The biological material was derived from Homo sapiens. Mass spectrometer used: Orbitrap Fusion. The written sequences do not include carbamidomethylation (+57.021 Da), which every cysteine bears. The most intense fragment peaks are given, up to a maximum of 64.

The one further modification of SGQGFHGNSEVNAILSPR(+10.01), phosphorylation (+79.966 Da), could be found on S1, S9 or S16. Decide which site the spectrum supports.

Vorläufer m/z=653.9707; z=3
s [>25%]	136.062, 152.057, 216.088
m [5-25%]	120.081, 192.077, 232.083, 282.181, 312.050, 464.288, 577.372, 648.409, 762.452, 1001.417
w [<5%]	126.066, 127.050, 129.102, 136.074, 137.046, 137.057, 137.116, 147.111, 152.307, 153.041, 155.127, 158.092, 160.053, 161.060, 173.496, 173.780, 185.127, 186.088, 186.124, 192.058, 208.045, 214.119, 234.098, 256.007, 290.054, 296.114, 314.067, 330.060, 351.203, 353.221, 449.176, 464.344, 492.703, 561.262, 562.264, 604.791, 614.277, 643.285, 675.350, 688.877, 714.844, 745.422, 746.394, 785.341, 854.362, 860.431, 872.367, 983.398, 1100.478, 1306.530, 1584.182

y4 at 562.264, y7 at 860.431 and b10 at 1001.417: consistent with S16, not with S9. A fit to y4 at 562.264, y7 at 860.431 and b10 at 1001.417 is obtained with S16 and not with S1. Result: site S16, SGQGFHGNSEVNAILS(+79.97)PR(+10.01).

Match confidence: 0.99
Peak identities: 120.081 = imm(F), 127.050 = b2-H2O, 185.127 = y1, 216.088 = y3-H2O²⁺, 282.181 = y2, 351.203 = y3-H3PO4, 449.176 = y3, 464.288 = y4-H3PO4, 492.703 = b10-NH3²⁺, 562.264 = y4, 577.372 = y5-H3PO4, 614.277 = b6, 643.285 = b13²⁺, 648.409 = y6-H3PO4, 675.350 = y5, 746.394 = y6, 762.452 = y7-H3PO4, 785.341 = b8, 854.362 = b9-H2O, 860.431 = y7, 872.367 = b9, 983.398 = b10-H2O, 1001.417 = b10, 1100.478 = b11